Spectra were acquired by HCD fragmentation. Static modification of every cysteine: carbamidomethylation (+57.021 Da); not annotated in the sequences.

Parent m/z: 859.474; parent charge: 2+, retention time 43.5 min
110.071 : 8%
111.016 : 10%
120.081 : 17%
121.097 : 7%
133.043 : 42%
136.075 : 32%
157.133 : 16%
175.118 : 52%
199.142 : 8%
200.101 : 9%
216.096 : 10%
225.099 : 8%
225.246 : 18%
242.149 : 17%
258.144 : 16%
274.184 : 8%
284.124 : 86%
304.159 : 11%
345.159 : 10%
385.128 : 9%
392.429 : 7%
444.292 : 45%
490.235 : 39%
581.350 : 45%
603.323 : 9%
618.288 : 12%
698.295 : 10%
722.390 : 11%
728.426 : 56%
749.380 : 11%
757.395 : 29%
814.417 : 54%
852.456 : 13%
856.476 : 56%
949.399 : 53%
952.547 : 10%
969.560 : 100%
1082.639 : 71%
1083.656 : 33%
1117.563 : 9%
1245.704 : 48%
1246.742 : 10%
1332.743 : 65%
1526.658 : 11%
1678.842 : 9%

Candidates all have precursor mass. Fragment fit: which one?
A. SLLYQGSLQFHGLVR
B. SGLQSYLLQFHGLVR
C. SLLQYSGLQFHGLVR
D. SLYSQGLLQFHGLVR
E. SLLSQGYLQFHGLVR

Option B. The number of matched b and y ions is 8 for A, 11 for B, 8 for C, 9 for D and 8 for E.

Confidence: secure
Peak assignments:
110.07,imm H
120.08,imm F
136.08,imm Y
175.12,y1
216.10,int. QS
242.15,int. LQ
258.14,b3
274.18,y2
444.29,y4
581.35,y5
618.29,b6-H2O
722.39,y12-NH3^2
749.38,b7
856.48,y7
969.56,y8
1082.64,y9
1245.70,y10
1332.74,y11